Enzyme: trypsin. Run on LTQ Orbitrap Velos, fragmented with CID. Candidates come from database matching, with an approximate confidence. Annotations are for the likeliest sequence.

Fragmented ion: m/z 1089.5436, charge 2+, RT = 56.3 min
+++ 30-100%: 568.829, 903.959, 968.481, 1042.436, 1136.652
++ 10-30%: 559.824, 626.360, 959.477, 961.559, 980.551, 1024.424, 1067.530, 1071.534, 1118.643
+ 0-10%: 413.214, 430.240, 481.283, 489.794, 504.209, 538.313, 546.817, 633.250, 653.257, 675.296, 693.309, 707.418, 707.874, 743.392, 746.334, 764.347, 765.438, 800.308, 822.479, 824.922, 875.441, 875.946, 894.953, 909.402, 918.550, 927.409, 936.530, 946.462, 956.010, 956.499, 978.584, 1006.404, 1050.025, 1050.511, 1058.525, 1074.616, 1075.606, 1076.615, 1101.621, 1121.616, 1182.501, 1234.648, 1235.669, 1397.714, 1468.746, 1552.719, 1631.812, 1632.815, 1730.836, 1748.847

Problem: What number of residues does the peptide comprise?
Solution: It contains 20 residues.

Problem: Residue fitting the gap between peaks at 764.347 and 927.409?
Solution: The distance between the peaks is 163.062, which fits the residue mass of tyrosine (Y), 163.063.

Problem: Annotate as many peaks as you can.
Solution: {"y4": 430.240, "y6 +PV": 626.360, "y9 +PVR": 978.584, "y11 +GT": 1136.652, "y11²⁺": 568.829, "y13²⁺ +YD": 707.874, "y14²⁺ +A": 743.392, "y15²⁺ +Y": 824.922, "y16²⁺ +T": 875.441, "y17²⁺ +G": 903.959, "y18²⁺ +E": 968.481, "b6": 693.309, "b7 +A": 764.347, "b8 +Y": 927.409, "b9 +D": 1042.436, "b14": 1552.719, "b16 +PV": 1748.847, "y4-NH3": 413.214, "y7-NH3": 765.438, "y9-NH3": 961.559, "y11-H2O": 1118.643, "y11-H2O²⁺": 559.824, "y12-NH3": 1234.648, "y13-NH3": 1397.714, "y14-NH3": 1468.746, "y15-NH3": 1631.812, "y17-H2O²⁺": 894.953, "y18-H2O²⁺": 959.477, "b6-H2O": 675.296, "b7-H2O": 746.334, "b8-H2O": 909.402, "b9-H2O": 1024.424, "b11-H2O": 1182.501, "b16-H2O": 1730.836, "y16²⁺ M+1": 875.946, "y15-NH3 M+1": 1632.815}

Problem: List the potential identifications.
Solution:
1) LEEGTYAYDGTPVRPVPGTR [98%]

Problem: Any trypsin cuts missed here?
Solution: Zero.

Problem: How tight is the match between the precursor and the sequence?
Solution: Theoretical m/z 1089.5449; mass error -1.2 ppm.

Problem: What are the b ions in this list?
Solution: b6, b7, b8, b9, b14 and b16.